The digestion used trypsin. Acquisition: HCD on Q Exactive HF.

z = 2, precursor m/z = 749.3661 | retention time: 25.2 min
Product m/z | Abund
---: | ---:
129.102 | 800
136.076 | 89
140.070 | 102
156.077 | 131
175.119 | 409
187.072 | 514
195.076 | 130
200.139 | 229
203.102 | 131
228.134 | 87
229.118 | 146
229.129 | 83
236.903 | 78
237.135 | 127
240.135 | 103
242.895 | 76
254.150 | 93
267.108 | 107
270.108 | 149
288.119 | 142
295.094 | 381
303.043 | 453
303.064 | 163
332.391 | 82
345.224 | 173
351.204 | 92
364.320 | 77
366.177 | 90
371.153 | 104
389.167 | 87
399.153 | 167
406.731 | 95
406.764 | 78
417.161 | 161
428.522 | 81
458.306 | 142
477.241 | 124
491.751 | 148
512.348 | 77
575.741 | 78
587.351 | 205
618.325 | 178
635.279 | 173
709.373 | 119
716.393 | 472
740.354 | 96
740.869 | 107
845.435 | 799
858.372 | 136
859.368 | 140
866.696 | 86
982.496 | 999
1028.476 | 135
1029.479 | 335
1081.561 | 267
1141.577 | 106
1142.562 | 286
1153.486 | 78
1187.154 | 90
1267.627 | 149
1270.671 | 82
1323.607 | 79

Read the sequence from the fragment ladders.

The precursor at m/z 749.3661 with charge 2+ has a neutral mass of 1496.718 Da.

The y series goes from the C-terminus, and its starting value is water plus a proton (19.018):
y1 175.119: +156.101 = R
y3 345.224: +170.105 = perhaps A + V, or G + L/I (order unknown)
y4 458.306: +113.082 = L/I
y5 587.351: +129.045 = E
y6 716.393: +129.042 = E
y7 845.435: +129.042 = E
y8 982.496: +137.061 = H
y9 1081.561: +99.065 = V
y(n) 1267.627: +186.066 = perhaps W, or A + D, or E + G (order unknown)
Mass difference, last y ion to MH+: 230.10 = perhaps E + T, or M + V (order unknown)

b ions: N-terminus first, starting mass one proton (1.007):
b(n) 288.119: +287.112 = perhaps T + W (order unknown)
b(n) 417.161: +129.042 = E
b(n) 1323.607: +906.446 = a stretch that the mass alone does not identify
Whole peptide (MH+, less water) minus the last b ion: 156.11 = R

From b 288.119, y 1267.627 and the neutral mass: 57.01 = G

The steps fix [230.10]GEVHEEEL[170.105]R, where a mass stands for residues that they leave open. L stands for leucine or isoleucine, which have the same mass.

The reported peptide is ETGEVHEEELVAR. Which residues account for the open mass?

230.10 Da is ET, whose residues add up to 230.090.
170.105 Da is VA, whose residues add up to 170.106.
Whole peptide: calculated 1496.711 Da, measured 1496.718.

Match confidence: 0.99
Peak labels:
- 982.496: y8
- 845.435: y7
- 187.072: int. GE
- 716.393: y6
- 175.119: y1
- 1081.561: y9
- 587.351: y5
- 635.279: b6-H2O
- 345.224: y3
- 399.153: b4-H2O
- 417.161: b4
- 1267.627: y11
- 270.108: b3-H2O
- 491.751: y8 2+
- 229.118: int. EV
- 458.306: y4
- 288.119: b3
- 203.102: a2
- 237.135: int. VH
- 267.108: int. HE
- 740.354: precursor-H2O 2+
- 366.177: int. EVH
- 389.167: a4
- 229.129: y2-NH3
- 1323.607: b12